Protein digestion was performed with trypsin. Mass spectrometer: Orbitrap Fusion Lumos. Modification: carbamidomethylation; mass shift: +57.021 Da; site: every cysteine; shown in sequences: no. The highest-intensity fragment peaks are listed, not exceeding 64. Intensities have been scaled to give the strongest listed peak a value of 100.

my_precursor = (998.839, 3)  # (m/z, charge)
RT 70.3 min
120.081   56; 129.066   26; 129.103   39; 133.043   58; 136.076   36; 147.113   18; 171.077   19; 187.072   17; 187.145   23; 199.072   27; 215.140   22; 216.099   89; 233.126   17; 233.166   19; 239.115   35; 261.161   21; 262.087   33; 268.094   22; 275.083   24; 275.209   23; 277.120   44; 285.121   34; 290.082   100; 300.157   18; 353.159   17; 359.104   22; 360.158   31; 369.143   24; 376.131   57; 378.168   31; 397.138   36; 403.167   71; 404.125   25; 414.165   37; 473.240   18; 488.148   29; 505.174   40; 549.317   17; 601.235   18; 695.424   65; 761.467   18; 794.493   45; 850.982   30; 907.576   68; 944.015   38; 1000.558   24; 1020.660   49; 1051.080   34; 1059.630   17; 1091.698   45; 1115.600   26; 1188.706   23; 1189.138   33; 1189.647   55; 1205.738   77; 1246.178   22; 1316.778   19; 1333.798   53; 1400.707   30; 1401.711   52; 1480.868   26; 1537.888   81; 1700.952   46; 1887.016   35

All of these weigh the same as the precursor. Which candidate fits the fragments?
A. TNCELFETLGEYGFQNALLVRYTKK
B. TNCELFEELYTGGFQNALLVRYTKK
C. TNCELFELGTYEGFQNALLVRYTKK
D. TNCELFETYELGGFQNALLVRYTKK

The answer is A. Matched b and y ion counts: 22 for A, 17 for B, 17 for C and 18 for D.

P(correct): 99%
Peak identities: internal-CE = 290.08 | b2 = 216.10 | y13 = 1537.89 | y10 = 1205.74 | internal-CEL = 403.17 | y7 = 907.58 | y5 = 695.42 | C(cam) immonium = 133.04 | b3 = 376.13 | F immonium = 120.08 | y20^2 isotope = 1189.65 | y11 = 1333.80 | y8 = 1020.66 | y14 = 1700.95 | y9 = 1091.70 | y6 = 794.49 | internal-FE = 277.12 | b4 = 505.17 | y1-H2O = 129.10 | y16^2 = 944.02 | Y immonium = 136.08 | y16 = 1887.02 | y18^2 = 1051.08 | internal-CE-CO = 262.09 | y20^2 = 1189.14 | internal-FET-H2O = 360.16 | internal-FET = 378.17 | y14^2 = 850.98 | b4-NH3 = 488.15 | b2-NH3 = 199.07 | y19^2 = 1115.60 | y12 = 1480.87 | internal-NCE = 404.13 | internal-NC = 275.08 | y17^2 = 1000.56 | internal-TL-CO = 187.15 | y10-NH3 = 1188.71 | y2 = 275.21 | b3-NH3 = 359.10 | internal-TL = 215.14 | y4-H2O^2 = 261.16 | y11-NH3 = 1316.78 | internal-LGE = 300.16 | b5-NH3 = 601.24 | y1 = 147.11 | internal-RYTK = 549.32 | internal-GE = 187.07